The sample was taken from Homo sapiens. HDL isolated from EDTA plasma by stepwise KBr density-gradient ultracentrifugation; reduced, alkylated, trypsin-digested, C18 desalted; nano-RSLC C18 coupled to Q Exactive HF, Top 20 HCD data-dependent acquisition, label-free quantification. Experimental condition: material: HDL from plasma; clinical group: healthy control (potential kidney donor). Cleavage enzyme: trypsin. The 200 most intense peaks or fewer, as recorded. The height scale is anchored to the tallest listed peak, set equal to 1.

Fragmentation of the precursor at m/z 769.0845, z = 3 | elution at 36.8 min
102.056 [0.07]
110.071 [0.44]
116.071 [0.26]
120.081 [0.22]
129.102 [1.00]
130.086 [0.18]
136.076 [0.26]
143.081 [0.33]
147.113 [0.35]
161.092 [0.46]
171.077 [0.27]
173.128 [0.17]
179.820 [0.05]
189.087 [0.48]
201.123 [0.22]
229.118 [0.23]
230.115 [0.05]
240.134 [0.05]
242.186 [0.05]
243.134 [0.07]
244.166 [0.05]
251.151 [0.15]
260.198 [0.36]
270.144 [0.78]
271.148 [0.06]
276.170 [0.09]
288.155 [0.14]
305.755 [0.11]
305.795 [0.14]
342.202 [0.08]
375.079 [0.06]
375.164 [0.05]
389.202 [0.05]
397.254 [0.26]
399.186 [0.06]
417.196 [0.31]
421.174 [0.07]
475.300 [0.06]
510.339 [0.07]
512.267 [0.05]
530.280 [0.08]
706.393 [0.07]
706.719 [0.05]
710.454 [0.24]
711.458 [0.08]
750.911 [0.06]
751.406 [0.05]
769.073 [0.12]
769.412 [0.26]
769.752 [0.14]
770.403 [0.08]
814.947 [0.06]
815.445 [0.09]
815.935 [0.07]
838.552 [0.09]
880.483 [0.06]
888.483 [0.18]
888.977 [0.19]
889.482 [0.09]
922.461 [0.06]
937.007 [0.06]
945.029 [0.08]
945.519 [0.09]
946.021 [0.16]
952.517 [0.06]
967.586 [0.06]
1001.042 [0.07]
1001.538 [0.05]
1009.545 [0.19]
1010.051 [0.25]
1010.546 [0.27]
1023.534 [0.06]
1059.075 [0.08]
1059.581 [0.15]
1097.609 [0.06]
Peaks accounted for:
* 102.056 = E immonium
* 110.071 = H immonium
* 120.081 = F immonium
* 129.102 = y1-H2O
* 130.086 = y1-NH3
* 147.113 = y1
* 161.092 = a2
* 171.077 = b2-H2O
* 173.128 = int. TV-CO
* 189.087 = b2
* 201.123 = int. TV
* 229.118 = int. VE
* 242.186 = y2-H2O
* 243.134 = int. EL
* 251.151 = int. LH
* 260.198 = y2
* 270.144 = b3-H2O
* 271.148 = b3-H2O iso1
* 276.170 = int. FK
* 288.155 = b3
* 342.202 = int. VEL
* 389.202 = a4
* 397.254 = y3
* 399.186 = b4-H2O
* 417.196 = b4
* 475.300 = y8-H2O++
* 510.339 = y4
* 512.267 = b5-H2O
* 530.280 = b5
* 706.393 = y17+++
* 710.454 = y6
* 711.458 = y6 iso1
* 750.911 = y12++
* 751.406 = y12++ iso1
* 814.947 = y13++
* 815.445 = y13++ iso1
* 838.552 = y7
* 888.483 = y14++
* 888.977 = y14++ iso1
* 889.482 = y14++ iso2
* 945.029 = y15++
* 952.517 = b8
* 967.586 = y8
* 1001.042 = y16-NH3++
* 1001.538 = y16-NH3++ iso1
* 1009.545 = y16++
* 1010.051 = y16++ iso1
* 1010.546 = y16++ iso2
* 1023.534 = b17++
* 1059.075 = y17++
* 1059.581 = y17++ iso1
Candidate: STVELFKFQEEEKSLLHLK [99%]
Bonds covered: 14 of 18; From protein: Serum paraoxonase/arylesterase 1 (PON1, P27169); Protein's organism: Homo sapiens; Stretches of unproven order: S1-T2, Q9-E11, S14-L15